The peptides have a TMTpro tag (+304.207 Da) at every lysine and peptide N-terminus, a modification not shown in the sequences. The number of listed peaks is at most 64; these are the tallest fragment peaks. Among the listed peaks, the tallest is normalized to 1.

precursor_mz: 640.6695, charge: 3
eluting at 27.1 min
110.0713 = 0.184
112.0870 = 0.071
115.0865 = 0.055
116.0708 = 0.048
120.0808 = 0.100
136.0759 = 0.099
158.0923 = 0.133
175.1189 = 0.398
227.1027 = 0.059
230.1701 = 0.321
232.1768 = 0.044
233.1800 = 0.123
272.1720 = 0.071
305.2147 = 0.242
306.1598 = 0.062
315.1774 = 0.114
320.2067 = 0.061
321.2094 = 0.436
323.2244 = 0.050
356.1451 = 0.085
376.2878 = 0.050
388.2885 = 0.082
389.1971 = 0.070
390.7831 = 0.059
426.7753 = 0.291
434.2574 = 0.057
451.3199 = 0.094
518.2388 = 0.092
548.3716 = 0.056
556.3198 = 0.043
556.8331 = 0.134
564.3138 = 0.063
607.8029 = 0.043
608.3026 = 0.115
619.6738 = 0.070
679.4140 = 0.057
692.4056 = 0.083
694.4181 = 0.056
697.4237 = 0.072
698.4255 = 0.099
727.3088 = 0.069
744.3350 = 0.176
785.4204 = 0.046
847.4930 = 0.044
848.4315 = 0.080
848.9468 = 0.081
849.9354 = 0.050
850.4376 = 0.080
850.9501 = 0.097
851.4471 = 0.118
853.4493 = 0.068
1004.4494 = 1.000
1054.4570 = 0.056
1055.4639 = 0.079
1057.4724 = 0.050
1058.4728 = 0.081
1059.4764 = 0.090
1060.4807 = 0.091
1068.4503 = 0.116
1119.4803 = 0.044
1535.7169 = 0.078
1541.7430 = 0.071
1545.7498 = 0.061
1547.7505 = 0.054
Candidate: KDPYPEEM(+15.99)MR
Confidence: fairly confident, 90%
Competing matches: KDPYPEEMM(+15.99)R, doubtful, 5%
Theoretical neutral mass: 1918.9778 Da
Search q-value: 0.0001
Species: Homo sapiens
Precursor neutral mass: 1918.987 Da
Residues the ladder does not order: K1-D2, P3-Y4
Interpreted peaks (first sequence):
175.1189 y1
306.1598 y2
227.1027 y3 2+
356.1451 y5 2+
1068.4503 y8
426.7753 b2 2+
556.8331 b4 2+
158.0923 y1-NH3
389.1971 y3-CH4SO
518.2388 y4-CH4SO
744.3350 y6-CH4SO
1004.4494 y8-CH4SO
1119.4803 y9-CH4SO
112.0870 Imm-R-NH3
136.0759 Imm-Y
305.2147 tag ion

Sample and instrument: The sample analysed here came from Homo sapiens. Conditions of this sample: strain: LNCaP; material: nuclear lysate. The protease here was trypsin. The peptide ions were fragmented by HCD; the mass spectrometer was Orbitrap Exploris 480.